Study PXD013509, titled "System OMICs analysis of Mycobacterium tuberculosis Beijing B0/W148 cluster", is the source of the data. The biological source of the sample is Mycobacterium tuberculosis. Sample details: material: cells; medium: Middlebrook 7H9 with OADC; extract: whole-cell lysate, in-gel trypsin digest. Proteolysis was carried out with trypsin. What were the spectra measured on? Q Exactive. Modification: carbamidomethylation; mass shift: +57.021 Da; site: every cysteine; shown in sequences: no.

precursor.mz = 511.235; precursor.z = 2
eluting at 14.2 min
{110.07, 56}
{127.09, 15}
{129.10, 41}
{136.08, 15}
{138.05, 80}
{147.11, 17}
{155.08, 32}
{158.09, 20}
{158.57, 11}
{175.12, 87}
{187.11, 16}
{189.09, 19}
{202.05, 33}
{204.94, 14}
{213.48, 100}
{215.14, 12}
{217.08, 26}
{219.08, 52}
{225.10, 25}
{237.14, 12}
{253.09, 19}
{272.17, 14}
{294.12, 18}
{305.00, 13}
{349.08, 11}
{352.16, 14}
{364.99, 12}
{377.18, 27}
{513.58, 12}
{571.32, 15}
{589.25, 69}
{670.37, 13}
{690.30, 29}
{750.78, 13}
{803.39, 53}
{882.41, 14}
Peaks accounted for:
  155.08 b_2-CH4SO
  158.09 y_1-NH3
  175.12 y_1
  219.08 b_2
  377.18 y_3
  589.25 y_5
  690.30 y_6
  803.39 y_7
Peptide: AM[+15.9949]LTPDSDR, probability 0.99
Matched intensity: 36%; Backbone bonds with an ion: 5 of 8; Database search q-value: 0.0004; Protein's organism: Mycobacterium tuberculosis; Observed mass: 1020.455 Da; Stretches of unproven order: A1-M2, P5-D6, S7-D8